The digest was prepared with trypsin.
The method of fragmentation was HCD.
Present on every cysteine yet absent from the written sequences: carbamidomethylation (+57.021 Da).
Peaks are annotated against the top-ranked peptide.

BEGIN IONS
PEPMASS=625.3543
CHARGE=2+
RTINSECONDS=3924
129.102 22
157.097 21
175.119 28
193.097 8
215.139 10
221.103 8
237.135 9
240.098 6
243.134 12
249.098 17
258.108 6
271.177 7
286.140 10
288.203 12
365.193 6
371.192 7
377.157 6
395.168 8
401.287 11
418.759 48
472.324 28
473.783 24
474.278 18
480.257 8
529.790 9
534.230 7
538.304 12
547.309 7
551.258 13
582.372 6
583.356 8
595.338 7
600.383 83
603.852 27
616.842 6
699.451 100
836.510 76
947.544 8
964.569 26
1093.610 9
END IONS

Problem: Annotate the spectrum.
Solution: 699.451 y(6)+, 600.383 y(5)+, 836.510 y(7)+, 418.759 y(7)++, 472.324 y(4)+, 175.119 y(1)+, 964.569 y(8)+, 129.102 a(1)+, 157.097 b(1)+, 474.278 y(8)-NH3++, 551.258 b(4)+, 538.304 b(9)++, 288.203 y(2)+, 401.287 y(3)+, 286.140 b(2)+, 237.135 int(HV), 1093.610 y(9)+, 529.790 b(9)-NH3++, 395.168 int(EQH), 583.356 y(5)-NH3+, 947.544 y(8)-NH3+, 547.309 y(9)++, 534.230 b(4)-NH3+, 271.177 y(2)-NH3+, 240.098 int(EQ-H2O), 377.157 int(EQH-H2O), 258.108 int(EQ), 365.193 int(QHV), 616.842 precursor-NH3++

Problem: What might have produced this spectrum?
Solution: (carb)-LEQHVQALLR (near certain)

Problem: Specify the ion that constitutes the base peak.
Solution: The peak at m/z 699.451 belongs to y(6)+, i.e. the last 6 residues (VQALLR), charge 1+.

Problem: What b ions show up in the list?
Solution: b1, b2, b4 and b9.

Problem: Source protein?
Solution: Protein mono-ADP-ribosyltransferase PARP10 (PARP10, Q53GL7), residues 105 to 114.

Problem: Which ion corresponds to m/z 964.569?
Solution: At m/z 964.569: y(8)+, corresponding to the last 8 residues (QHVQALLR), charge 1+.